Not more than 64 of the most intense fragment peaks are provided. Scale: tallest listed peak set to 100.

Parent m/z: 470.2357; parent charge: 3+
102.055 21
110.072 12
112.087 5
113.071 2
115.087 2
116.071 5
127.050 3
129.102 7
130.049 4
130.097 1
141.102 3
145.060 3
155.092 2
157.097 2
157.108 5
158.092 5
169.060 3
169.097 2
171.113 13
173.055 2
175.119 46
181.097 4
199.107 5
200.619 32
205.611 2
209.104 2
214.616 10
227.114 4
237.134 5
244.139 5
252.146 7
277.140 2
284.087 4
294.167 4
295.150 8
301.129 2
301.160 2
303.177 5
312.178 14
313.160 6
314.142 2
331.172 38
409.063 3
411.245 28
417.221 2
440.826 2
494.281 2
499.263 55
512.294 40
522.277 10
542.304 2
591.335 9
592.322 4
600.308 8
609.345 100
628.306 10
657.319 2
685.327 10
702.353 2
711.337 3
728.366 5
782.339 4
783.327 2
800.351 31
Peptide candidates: {"RSSPAEGDPTVHR": "99%"}
Molecular formula: C57H93N21O21 | Intensity explained: 83% | Observed mass: 1407.685 Da | Order taken from the database: R1-S2
Peaks accounted for:
  175.119 y1
  312.178 y2
  411.245 y3
  512.294 y4
  609.345 y5
  244.139 b2
  331.172 b3
  214.616 b4++
  499.263 b5
  628.306 b6
  685.327 b7
  800.351 b8
  157.108 y1-H2O
  158.092 y1-NH3
  294.167 y2-H2O
  295.150 y2-NH3
  494.281 y4-H2O
  591.335 y5-H2O
  592.322 y5-NH3
  227.114 b2-NH3
  313.160 b3-H2O
  314.142 b3-NH3
  205.611 b4-H2O++
  782.339 b8-H2O
  783.327 b8-NH3
  303.177 a3
  600.308 a6
  141.102 int. PA-CO
  145.060 int. GD-CO
  169.097 int. PA
  171.113 int. PT-CO
  173.055 int. GD
  181.097 int. PT-H2O
  199.107 int. PT
  237.134 int. VH
  102.055 E immonium
  110.072 H immonium
  112.087 R-NH3 immonium

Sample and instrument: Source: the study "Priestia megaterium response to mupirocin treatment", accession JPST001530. The sample was obtained from Priestia megaterium NBRC 15308 = ATCC 14581. The sample: strain: NBRC 15308 (ATCC 14581). enzyme=trypsin. MS/MS acquired on Q Exactive.